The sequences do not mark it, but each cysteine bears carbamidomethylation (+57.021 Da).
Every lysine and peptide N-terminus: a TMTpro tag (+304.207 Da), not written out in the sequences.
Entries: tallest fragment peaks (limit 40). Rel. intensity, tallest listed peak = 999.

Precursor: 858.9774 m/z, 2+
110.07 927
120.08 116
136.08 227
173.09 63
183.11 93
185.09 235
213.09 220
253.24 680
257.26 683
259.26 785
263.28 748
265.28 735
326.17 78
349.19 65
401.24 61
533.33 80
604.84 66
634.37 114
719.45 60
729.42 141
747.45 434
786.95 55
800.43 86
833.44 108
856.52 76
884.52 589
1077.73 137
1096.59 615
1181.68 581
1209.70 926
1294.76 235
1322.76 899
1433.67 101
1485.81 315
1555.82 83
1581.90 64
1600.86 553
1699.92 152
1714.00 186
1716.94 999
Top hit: LDTLHPDLIYNV
Posterior probability: 99%
Molecular formula: C73[13C]7H126N16[15N]2O23; Calculated mass: 1715.9419 Da; Error: -0.9 ppm; Intensity explained: 55%; Bonds covered: 9 of 11; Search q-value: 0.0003; Source protein: Coronin (Coro1b, G3I3Z5); Position in protein: 171-182; Taxon: Cricetulus griseus; Precursor neutral mass: 1715.940 Da; Peptide ends: one end was not made by the enzyme
Labelled peaks:
* 833.44 = y(7)
* 533.33 = b(2)
* 634.37 = b(3)
* 747.45 = b(4)
* 884.52 = b(5)
* 1096.59 = b(7)
* 1209.70 = b(8)
* 1322.76 = b(9)
* 1485.81 = b(10)
* 800.43 = b(11)++
* 856.52 = a(5)
* 1181.68 = a(8)
* 1294.76 = a(9)
* 1716.94 = parent
* 326.17 = int(PDL)
* 110.07 = imm(H)
* 136.08 = imm(Y)

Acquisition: The sample derives from Cricetulus griseus. Experimental condition: run type: fraction series; strain: CHO-K1 GS; material: cells; extract: tryptic peptides, high pH reversed-phase fraction; fraction: fraction 3. The peptides come from proteins digested with trypsin. Instrument | timsTOF Pro.